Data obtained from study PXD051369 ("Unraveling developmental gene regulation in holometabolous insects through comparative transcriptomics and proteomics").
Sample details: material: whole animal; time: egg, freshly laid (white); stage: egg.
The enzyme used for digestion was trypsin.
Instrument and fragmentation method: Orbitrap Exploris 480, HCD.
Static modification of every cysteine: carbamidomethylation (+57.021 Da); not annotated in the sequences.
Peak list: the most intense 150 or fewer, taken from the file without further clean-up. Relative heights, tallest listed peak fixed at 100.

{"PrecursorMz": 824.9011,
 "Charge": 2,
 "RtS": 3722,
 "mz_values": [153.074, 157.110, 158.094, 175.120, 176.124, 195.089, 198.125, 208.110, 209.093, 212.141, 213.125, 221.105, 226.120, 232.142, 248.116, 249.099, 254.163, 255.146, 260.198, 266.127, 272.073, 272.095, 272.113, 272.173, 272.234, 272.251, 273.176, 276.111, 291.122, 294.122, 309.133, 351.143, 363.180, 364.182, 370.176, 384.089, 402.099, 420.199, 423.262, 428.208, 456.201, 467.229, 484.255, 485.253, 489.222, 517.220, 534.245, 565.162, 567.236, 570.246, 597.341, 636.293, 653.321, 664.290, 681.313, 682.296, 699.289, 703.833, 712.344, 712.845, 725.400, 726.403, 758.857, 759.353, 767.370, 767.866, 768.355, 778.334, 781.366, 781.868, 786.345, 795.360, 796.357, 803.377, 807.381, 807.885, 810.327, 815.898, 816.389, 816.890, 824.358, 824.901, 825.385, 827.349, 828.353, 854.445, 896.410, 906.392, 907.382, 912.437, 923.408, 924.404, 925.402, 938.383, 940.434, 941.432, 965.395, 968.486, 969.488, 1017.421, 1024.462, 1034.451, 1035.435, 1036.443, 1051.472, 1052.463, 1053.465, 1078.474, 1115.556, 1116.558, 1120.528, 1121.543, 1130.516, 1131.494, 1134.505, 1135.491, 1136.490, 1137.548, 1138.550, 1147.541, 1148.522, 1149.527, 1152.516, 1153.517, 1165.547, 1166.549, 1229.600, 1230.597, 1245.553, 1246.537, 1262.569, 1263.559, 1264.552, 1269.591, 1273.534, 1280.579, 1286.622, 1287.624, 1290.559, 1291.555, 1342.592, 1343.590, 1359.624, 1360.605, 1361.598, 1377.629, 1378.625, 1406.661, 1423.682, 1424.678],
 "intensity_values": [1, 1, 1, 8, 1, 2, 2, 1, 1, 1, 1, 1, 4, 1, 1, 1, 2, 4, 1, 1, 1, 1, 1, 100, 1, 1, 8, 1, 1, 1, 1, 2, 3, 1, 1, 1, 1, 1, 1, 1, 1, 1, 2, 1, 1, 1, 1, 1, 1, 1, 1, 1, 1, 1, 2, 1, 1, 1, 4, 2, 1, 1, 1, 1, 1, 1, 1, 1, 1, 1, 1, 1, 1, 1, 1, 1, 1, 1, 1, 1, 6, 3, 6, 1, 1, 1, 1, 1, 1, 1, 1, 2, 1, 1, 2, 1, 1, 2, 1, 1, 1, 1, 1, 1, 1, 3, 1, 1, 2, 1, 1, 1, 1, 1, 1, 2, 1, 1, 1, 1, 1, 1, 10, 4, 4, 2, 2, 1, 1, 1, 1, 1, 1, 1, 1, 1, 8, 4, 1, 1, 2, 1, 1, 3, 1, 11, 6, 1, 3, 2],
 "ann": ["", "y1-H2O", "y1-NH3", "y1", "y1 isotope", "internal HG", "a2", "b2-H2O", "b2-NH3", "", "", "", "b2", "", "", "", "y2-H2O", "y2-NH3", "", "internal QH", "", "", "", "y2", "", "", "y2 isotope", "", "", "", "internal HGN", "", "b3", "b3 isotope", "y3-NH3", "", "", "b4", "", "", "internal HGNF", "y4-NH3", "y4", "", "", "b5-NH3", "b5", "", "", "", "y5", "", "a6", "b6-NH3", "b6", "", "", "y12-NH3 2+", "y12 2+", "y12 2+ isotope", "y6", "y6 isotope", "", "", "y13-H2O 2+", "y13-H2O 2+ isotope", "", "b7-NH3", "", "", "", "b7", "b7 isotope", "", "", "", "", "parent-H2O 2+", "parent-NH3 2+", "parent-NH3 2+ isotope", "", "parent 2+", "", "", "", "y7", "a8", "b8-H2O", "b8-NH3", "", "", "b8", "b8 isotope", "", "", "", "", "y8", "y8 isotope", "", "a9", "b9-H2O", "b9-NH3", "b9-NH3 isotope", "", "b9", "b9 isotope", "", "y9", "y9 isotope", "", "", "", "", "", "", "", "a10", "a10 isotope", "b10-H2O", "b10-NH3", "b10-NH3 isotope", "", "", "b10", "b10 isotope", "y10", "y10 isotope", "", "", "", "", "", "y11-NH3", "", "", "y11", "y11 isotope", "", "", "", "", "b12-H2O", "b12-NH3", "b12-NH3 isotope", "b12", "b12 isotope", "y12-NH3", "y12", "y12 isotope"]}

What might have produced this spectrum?
PQHGNFNEQLPDPR - firm